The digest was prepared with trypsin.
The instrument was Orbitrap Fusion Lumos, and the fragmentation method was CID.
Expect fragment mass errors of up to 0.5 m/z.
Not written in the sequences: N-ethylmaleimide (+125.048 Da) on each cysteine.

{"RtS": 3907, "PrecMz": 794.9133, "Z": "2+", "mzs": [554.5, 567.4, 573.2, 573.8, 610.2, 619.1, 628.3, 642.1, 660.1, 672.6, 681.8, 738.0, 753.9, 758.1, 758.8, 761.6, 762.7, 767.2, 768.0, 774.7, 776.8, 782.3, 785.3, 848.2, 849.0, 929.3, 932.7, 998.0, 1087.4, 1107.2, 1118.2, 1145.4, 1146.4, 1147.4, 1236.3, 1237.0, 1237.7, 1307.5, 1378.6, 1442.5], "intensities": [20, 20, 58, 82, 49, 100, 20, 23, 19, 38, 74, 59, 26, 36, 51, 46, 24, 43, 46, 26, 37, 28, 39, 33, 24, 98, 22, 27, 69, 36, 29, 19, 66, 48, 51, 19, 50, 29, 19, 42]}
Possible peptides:
1. ILFQGTPEELAENK [0.90]
PTMs: none
Monoisotopic mass: 1587.8144 Da
Precursor error: -1.5 ppm
Backbone bonds with an ion: 4 of 13
Residues whose order the peaks leave open: F3-Q4, G5-T6, P7-N13
Explained peaks: 642.1 [b6-H2O], 660.1 [b6], 681.8 [y12 2+], 929.3 [y8], 1087.4 [y10], 1442.5 [b13]